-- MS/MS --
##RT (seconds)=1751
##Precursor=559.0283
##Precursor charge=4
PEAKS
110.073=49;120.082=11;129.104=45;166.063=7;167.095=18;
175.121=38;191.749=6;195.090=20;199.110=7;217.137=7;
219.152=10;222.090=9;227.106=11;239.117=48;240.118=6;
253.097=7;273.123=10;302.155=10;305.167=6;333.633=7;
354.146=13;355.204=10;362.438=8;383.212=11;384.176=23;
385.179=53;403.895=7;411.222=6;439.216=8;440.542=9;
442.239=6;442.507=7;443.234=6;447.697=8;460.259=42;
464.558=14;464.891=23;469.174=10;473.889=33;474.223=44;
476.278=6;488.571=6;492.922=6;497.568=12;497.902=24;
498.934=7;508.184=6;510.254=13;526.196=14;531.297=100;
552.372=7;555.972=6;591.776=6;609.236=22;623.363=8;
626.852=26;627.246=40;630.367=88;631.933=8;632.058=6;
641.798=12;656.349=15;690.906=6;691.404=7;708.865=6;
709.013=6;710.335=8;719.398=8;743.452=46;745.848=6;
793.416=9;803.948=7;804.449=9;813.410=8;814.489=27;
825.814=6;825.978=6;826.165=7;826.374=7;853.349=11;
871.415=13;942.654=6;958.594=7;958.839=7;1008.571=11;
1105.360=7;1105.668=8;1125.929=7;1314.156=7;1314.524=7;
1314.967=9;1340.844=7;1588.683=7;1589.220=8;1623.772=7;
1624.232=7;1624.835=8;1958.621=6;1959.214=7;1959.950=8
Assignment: THDDGTPEKPFGHALVAGIDR - 0.99
Formula: C97H149N29O32 | Theoretical neutral mass: 2232.0923 Da | Error: -3.7 ppm | Matched intensity: 64% | Bond coverage: 15 of 20 | Source protein: 60S ribosomal protein L27 (RpL27, Q9VBN5) | Protein positions: 28-48 | Taxon: Drosophila melanogaster | Neutral mass: 2232.084 Da
Annotated peaks: 110.07 = imm H, 120.08 = imm F, 167.10 = int. GH-CO, 175.12 = y1, 195.09 = int. GH, 199.11 = int. TP, 227.11 = int. PE, 239.12 = b2, 253.10 = int. HD, 273.12 = y2-NH3, 302.16 = int. PFG, 354.15 = b3, 355.20 = int. PEK, 385.18 = int. GTPE, 439.22 = int. PFGH, 443.23 = y4-NH3, 460.26 = y4, 469.17 = b4, 473.89 = b13+++, 474.22 = b13+++ isotope, 476.28 = y9++, 497.57 = b14+++, 508.18 = b5-H2O, 510.25 = int. PFGHA, 526.20 = b5, 531.30 = y5, 609.24 = b6-H2O, 626.85 = y12++, 627.25 = b6, 630.37 = y6, 641.80 = b12++, 656.35 = int. PEKPFG, 690.91 = y13++, 691.40 = y13++ isotope, 710.34 = b13++, 743.45 = y7, 745.85 = b14++, 803.95 = y15++, 804.45 = y15++ isotope, 814.49 = y8, 853.35 = b8, 1008.57 = y10

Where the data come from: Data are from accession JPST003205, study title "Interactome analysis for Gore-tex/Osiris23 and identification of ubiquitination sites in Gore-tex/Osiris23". The sample was taken from Drosophila melanogaster. The study asks how the ER protein Gore-tex/Osiris23 (Gox) drives nanopore formation in Drosophila olfactory hair cuticle through ER-phagy and endocytosis. Affinity purification mass spectrometry of tagged Gox expressed in S2 cells was used to find interacting proteins, and a PTM analysis mapped Gox ubiquitination sites. Recorded for this sample: strain: Schneider 2 (S2) cells; material: cultured cells; medium: Sf-900II serum-free medium. Proteins were cut into peptides with trypsin.